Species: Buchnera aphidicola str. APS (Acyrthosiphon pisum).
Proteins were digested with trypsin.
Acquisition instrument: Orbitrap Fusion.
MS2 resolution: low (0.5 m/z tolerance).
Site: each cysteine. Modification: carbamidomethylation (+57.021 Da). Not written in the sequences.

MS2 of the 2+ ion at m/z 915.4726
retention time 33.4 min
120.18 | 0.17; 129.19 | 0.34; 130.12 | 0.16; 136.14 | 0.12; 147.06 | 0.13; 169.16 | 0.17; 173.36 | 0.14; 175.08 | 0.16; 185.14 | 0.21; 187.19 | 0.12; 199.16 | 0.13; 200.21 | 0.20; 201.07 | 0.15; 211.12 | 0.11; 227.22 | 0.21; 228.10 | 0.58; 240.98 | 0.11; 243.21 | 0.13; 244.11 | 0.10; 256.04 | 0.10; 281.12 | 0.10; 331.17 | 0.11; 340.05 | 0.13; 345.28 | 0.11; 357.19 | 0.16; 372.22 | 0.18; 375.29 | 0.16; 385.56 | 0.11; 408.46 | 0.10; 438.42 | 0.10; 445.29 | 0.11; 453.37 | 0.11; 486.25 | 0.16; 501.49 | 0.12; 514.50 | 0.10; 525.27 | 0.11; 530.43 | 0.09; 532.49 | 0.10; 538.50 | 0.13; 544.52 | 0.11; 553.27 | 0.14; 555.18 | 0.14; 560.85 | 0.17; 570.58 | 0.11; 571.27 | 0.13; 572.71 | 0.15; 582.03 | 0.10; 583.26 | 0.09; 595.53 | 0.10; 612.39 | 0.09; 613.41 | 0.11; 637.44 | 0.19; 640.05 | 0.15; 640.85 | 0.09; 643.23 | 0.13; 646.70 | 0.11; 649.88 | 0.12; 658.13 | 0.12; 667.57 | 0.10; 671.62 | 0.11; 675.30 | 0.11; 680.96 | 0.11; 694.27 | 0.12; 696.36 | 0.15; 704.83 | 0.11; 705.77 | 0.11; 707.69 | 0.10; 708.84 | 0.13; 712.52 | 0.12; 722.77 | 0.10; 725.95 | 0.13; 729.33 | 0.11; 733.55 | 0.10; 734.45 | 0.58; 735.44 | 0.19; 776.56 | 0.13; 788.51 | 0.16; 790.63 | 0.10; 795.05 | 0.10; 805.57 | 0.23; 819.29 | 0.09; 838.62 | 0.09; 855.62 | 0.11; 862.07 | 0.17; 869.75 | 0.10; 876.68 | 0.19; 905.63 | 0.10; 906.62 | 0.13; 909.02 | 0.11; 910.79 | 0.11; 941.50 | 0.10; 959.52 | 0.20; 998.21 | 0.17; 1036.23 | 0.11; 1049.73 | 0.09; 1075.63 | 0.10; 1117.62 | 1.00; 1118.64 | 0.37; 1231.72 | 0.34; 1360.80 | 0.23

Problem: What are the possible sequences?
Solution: LNIEENPNTAPVYSIR (98%)

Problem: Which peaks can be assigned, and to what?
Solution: 1117.62: y10; 228.10: b2; 734.45: y6; 1118.64: y10+i; 1231.72: y11; 805.57: y7; 1360.80: y12; 200.21: a2; 735.44: y6+i; 637.44: y5; 788.51: y7-NH3; 375.29: y3; 175.08: y1; 696.36: b6-NH3; 538.50: y4; 136.14: imm(Y); 680.96: y12^2; 211.12: b2-NH3; 453.37: b4-NH3

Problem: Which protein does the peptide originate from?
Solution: Thioredoxin (trxA, P57653), residues 58 to 73.